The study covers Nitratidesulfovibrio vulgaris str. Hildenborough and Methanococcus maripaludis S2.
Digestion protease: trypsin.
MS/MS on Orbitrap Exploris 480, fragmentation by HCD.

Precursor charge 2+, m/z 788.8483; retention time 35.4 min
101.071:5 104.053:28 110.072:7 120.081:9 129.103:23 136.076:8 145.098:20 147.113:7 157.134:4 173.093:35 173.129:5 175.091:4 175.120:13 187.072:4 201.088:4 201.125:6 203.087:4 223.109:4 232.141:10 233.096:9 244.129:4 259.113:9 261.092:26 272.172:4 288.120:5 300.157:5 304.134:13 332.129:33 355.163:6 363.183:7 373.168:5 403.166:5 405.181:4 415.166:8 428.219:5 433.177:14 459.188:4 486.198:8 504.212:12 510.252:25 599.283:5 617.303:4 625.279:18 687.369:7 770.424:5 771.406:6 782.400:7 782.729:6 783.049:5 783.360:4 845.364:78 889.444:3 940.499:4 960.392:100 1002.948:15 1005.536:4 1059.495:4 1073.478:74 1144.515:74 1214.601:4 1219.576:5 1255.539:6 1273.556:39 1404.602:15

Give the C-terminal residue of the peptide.
R, arginine.

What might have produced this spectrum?
1. TAMEALDGYDFMGR: firm

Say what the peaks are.
960.392 y8; 845.364 y7; 1144.515 y10; 1073.478 y9; 1273.556 y11; 173.093 b2; 332.129 int. AME; 104.053 immonium M; 261.092 int. ME; 510.252 y4; 145.098 a2; 625.279 y5; 1404.602 y12; 433.177 b4; 175.120 y1; 304.134 b3; 504.212 b5; 232.141 y2; 120.081 immonium F; 233.096 int. ME-CO; 136.076 immonium Y; 415.166 b4-H2O; 363.183 y3; 1255.539 y11-H2O; 599.283 b6-H2O; 300.157 int. ALD; 403.166 int. AMEA; 201.088 int. EA; 405.181 a4; 175.091 int. AM-CO; 203.087 int. AM; 617.303 b6

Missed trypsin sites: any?
Missed cleavages: none.

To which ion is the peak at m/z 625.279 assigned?
Peak m/z 625.279 -> y5: the last 5 residues (DFMGR), charge 1+.

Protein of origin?
RNA-binding protein (DVU_1257, Q72CM6, Nitratidesulfovibrio vulgaris), residues 58 to 71.

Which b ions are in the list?
b2, b3, b4, b5 and b6.